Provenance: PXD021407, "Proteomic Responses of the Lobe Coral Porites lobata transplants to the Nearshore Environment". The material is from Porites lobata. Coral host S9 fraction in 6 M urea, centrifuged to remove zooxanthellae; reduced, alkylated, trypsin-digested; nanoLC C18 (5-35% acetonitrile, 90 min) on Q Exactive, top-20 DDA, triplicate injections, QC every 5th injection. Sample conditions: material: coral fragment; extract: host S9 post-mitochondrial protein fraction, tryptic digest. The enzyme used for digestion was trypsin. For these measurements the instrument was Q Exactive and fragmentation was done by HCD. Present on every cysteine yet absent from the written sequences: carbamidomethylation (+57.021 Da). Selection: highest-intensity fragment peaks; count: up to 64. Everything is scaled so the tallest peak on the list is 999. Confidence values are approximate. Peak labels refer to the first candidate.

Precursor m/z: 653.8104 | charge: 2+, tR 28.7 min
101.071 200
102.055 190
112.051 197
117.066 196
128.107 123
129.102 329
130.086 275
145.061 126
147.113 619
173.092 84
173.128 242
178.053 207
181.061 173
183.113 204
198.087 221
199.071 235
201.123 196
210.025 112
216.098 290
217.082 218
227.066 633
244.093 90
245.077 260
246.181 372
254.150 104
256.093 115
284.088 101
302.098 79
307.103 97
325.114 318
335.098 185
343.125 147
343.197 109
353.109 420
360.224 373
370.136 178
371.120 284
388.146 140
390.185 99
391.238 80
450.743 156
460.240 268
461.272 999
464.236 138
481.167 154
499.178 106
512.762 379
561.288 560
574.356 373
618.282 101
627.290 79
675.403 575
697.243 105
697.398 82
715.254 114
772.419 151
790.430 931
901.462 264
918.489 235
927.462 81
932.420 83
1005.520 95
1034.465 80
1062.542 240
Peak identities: imm Q (101.071) | a1 (102.055) | internal-GS-CO (117.066) | y1-H2O (129.102) | y1-NH3 (130.086) | internal-GS (145.061) | y1 (147.113) | internal-SQ-H2O (198.087) | internal-SQ (216.098) | a2 (217.082) | b2-H2O (227.066) | internal-QD (244.093) | b2 (245.077) | y2 (246.181) | b3-H2O (284.088) | b3 (302.098) | y3-NH3 (343.197) | y3 (360.224) | b4-H2O (371.120) | internal-DGSQ (388.146) | y8-H2O++ (450.743) | y4 (461.272) | b5-H2O (499.178) | y5 (574.356) | y6 (675.403) | b7-H2O (715.254) | y7-H2O (772.419) | y7 (790.430) | y8-NH3 (901.462) | y8 (918.489) | y9 (1005.520) | y10 (1062.542)
Candidates:
#1 EDGSQDTITNVK [0.99]
Mods: none; Calculated mass: 1305.6048 Da; Mass error: +1.1 ppm; Explained intensity: 62%; Order not shown by the fragments: E1-D2